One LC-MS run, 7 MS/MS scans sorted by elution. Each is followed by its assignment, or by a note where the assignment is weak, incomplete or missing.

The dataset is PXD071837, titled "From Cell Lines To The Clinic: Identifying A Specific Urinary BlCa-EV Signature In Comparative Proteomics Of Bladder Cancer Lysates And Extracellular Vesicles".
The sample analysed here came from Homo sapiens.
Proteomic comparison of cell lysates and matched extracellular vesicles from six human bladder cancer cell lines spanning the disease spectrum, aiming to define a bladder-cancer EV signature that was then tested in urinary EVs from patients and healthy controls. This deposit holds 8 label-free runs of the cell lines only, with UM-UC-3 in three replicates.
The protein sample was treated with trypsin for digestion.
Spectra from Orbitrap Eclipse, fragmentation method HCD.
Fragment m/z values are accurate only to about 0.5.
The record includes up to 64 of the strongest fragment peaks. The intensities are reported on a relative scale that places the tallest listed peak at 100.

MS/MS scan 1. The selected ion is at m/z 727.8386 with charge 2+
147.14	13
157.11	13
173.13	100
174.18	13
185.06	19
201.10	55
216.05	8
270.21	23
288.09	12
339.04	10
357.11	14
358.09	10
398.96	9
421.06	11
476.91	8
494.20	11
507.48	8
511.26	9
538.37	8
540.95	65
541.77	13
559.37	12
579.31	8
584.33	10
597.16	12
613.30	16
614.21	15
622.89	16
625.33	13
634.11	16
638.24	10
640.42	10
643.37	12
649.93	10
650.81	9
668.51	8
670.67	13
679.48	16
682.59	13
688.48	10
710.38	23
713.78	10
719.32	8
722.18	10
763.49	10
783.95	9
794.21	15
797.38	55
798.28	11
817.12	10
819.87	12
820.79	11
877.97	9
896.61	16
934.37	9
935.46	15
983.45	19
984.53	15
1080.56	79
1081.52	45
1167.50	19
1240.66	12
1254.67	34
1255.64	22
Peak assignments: 147.14 (y1); 173.13 (a2); 201.10 (b2); 270.21 (b3-H2O); 288.09 (b3); 357.11 (b4-H2O); 494.20 (y4); 540.95 (y10^2); 559.37 (b6); 584.33 (y11^2); 640.42 (b7-H2O); 710.38 (y6); 797.38 (y7); 798.28 (y7 iso1); 896.61 (y8); 983.45 (y9); 984.53 (y9 iso1); 1080.56 (y10); 1081.52 (y10 iso1); 1167.50 (y11); 1254.67 (y12); 1255.64 (y12 iso1)
Top hit: SISSPSVSSETMDK (near certain, 99%)
Mods: none | Theoretical neutral mass: 1453.6606 Da | Matched intensity: 58% | Residues the ladder does not order: S1-I2, S9-E10, T11-D13

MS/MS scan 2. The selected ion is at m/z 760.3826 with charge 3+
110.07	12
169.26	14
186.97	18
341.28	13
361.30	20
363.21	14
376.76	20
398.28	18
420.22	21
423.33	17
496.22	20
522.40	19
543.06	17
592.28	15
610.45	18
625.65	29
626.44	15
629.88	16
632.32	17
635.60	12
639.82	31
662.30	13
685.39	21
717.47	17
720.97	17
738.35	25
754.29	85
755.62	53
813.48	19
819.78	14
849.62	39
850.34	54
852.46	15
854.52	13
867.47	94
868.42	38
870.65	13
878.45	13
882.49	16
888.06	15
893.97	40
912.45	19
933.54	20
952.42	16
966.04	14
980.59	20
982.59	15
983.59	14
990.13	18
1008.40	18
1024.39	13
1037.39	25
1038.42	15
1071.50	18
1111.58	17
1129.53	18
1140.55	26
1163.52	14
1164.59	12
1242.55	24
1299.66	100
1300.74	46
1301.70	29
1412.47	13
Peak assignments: 423.33 (y3); 496.22 (b4); 522.40 (y4); 685.39 (y5); 754.29 (b6); 813.48 (y6); 850.34 (b7-NH3); 867.47 (b7); 868.42 (b7 iso1); 870.65 (b15-H2O^2); 980.59 (b8); 1037.39 (b9); 1038.42 (b9 iso1); 1242.55 (y10); 1299.66 (y11); 1300.74 (y11 iso1)
Top hit: NPQREEIIGN[+0.9840]GEQQYVYLK (likely, 75%) or NPQREEIIGNGEQ[+0.9840]QYVYLK (long shot, 20%)
Positional isomers that this scan does not fully resolve.

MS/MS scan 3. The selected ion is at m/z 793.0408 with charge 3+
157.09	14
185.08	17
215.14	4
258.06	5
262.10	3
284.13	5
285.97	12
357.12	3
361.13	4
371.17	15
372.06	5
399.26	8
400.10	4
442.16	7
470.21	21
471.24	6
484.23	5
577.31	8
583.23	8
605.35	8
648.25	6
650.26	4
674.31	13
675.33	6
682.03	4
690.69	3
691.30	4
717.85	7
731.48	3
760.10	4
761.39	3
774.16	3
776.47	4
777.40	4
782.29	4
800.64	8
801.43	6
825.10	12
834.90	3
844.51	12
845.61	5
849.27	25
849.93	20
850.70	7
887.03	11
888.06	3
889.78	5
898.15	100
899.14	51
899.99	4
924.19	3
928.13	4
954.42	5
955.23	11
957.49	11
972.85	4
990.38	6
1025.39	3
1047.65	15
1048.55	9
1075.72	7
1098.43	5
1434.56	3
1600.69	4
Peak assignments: 157.09 (a2); 185.08 (b2); 262.10 (y2); 284.13 (b3); 361.13 (y3); 371.17 (a4); 399.26 (b4); 470.21 (b5); 471.24 (b5 iso1); 577.31 (y5); 583.23 (b6); 674.31 (y6); 675.33 (y6 iso1); 777.40 (b8); 800.64 (y14^2); 849.27 (y15^2); 898.15 (y16^2); 954.42 (y17^2); 990.38 (y18^2); 1047.65 (y19^2); 1600.69 (y14)
Top hit: AIVDALPPPC[+57.0215]ESAC[+57.0215]TVPTDVDK with a sodium ion in place of a proton (+21.982 Da) (unlocalised) (very likely, 90%)

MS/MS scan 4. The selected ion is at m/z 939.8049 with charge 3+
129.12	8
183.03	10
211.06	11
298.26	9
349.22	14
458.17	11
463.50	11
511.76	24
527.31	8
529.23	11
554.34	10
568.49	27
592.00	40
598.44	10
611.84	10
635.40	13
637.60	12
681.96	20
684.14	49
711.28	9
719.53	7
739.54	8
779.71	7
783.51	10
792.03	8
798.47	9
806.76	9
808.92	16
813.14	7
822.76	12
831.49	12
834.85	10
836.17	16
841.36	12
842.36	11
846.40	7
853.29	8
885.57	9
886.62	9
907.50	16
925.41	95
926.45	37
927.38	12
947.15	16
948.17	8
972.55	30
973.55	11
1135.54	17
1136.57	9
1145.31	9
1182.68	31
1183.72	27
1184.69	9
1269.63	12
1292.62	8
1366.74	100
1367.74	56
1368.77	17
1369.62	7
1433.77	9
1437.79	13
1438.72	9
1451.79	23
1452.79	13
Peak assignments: 458.17 (b5); 511.76 (b13^2); 529.23 (b6); 592.00 (y12^2); 598.44 (y6); 611.84 (b15^2); 635.40 (y13^2); 681.96 (b17-H2O^2 or y22-H2O^3); 684.14 (y14^2); 719.53 (y15^2); 798.47 (y8); 885.57 (y9); 907.50 (b12-H2O or y31^3); 925.41 (b12); 926.45 (b12 iso1); 947.15 (y20^2); 972.55 (y10); 973.55 (y10 iso1); 1135.54 (b14); 1136.57 (b14 iso1); 1145.31 (y26^2); 1182.68 (y12); 1183.72 (y12 iso1); 1269.63 (y13); 1366.74 (y14); 1367.74 (y14 iso1); 1433.77 (b18-H2O); 1437.79 (y15); 1438.72 (y15 iso1); 1451.79 (b18); 1452.79 (b18 iso1)
Top hit: PGTMAAGGGGPAPLSSAAPSPLSSSLGTAGHR (very likely, 90%)
Mods: none | Theoretical neutral mass: 2816.3875 Da | Matched intensity: 68% | Residues the ladder does not order: P1-A5, G7-A12, S16-A17, P21-L22, S25-L26, G27-R32

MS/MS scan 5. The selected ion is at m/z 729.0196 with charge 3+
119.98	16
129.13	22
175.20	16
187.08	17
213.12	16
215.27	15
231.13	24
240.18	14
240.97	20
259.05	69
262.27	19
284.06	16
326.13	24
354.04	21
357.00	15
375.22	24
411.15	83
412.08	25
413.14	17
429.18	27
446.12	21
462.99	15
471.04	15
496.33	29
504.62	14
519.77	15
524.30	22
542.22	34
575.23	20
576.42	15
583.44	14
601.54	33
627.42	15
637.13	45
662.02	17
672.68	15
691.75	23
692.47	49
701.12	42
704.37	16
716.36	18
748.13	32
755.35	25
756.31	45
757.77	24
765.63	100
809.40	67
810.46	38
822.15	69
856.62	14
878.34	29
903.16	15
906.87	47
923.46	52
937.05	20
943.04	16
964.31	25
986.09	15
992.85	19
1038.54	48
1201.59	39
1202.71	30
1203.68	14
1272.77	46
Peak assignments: 175.20 (y1); 231.13 (a2); 240.97 (b2-H2O); 259.05 (b2); 262.27 (y2); 375.22 (y3); 411.15 (b4-H2O); 412.08 (b4-H2O iso1); 429.18 (b4); 446.12 (y4); 519.77 (y9^2); 524.30 (b5-H2O); 542.22 (b5); 575.23 (y5); 601.54 (y10^2); 637.13 (y11^2); 692.47 (y12-H2O^2); 701.12 (y12^2); 765.63 (y13^2); 809.40 (y7); 810.46 (y7 iso1); 822.15 (y14^2); 923.46 (y8); 964.31 (y17^2); 1038.54 (y9); 1201.59 (y10); 1202.71 (y10 iso1); 1272.77 (y11)
Top hit: EELGLIEQ[+0.9840]AYDNPHEALSR (likely, 75%) or EELGLIEQAYDNPHEALSR via the M+1 peak (long shot, 15%)
Either deamidation, or the instrument picked a heavier isotope.

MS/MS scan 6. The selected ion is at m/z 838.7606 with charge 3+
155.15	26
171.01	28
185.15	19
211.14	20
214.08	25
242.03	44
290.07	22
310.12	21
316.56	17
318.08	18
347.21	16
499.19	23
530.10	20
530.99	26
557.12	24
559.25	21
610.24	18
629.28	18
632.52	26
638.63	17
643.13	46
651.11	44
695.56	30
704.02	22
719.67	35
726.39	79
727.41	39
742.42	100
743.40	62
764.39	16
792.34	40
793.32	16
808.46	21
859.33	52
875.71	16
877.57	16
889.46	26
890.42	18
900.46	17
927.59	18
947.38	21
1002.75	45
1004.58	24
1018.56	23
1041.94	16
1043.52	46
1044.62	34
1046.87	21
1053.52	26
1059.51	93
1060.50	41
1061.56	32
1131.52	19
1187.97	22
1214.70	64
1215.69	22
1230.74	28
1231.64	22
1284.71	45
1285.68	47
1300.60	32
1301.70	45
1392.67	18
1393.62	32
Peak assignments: 185.15 (a2); 290.07 (y2); 310.12 (b3); 347.21 (y3); 530.99 (b11^2); 629.28 (y6); 643.13 (y13^2); 742.42 (y7); 743.40 (y7 iso1); 792.34 (y16^2); 889.46 (y8); 890.42 (y8 iso1); 1043.52 (y10); 1044.62 (y10 iso1); 1046.87 (y22^2); 1230.74 (b13); 1231.64 (b13 iso1); 1284.71 (y13)
Top hit: IVPLP[+15.9949]GPP[+15.9949]GAEGLPGSPGFP[+15.9949]GPQGDR (long shot, 20%) or IVPLP[+15.9949]GPP[+15.9949]GAEGLPGSP[+15.9949]GFPGPQGDR (long shot, 5%) or anything else (likely, 75%)
Positional isomers that this scan does not fully resolve.

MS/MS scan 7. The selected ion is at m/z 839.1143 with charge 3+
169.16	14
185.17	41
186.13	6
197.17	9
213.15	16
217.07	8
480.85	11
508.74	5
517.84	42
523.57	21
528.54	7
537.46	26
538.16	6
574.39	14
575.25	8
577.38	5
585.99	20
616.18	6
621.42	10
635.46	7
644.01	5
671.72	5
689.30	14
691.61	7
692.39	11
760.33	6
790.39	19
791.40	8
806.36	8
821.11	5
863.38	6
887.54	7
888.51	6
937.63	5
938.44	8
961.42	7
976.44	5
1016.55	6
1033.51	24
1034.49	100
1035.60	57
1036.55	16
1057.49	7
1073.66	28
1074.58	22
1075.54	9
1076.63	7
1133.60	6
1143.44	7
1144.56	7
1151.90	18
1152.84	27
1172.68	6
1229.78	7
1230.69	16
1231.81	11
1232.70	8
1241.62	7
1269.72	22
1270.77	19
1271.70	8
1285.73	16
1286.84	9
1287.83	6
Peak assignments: 185.17 (a2); 213.15 (b2); 517.84 (y9^2); 574.39 (y5); 621.42 (y17^3); 689.30 (y6); 790.39 (y7); 791.40 (b7); 806.36 (y15^2 or y22^3); 887.54 (b8-NH3); 1016.55 (y9-H2O); 1034.49 (y9); 1035.60 (y9 iso1); 1057.49 (b10-H2O); 1133.60 (y10); 1151.90 (y21^2); 1172.68 (b11); 1230.69 (y11); 1231.81 (y11 iso1); 1285.73 (b12); 1286.84 (b12 iso1)
Top hit: VIPSQEHLNGPLPVPFTN[+0.9840]GEIQK (near certain, 99%)
Mods: deamidation on N18 | Theoretical neutral mass: 2514.3118 Da | Matched intensity: 49% | Residues the ladder does not order: V1-I2, P3-E6, L8-P11, P15-F16, G19-K23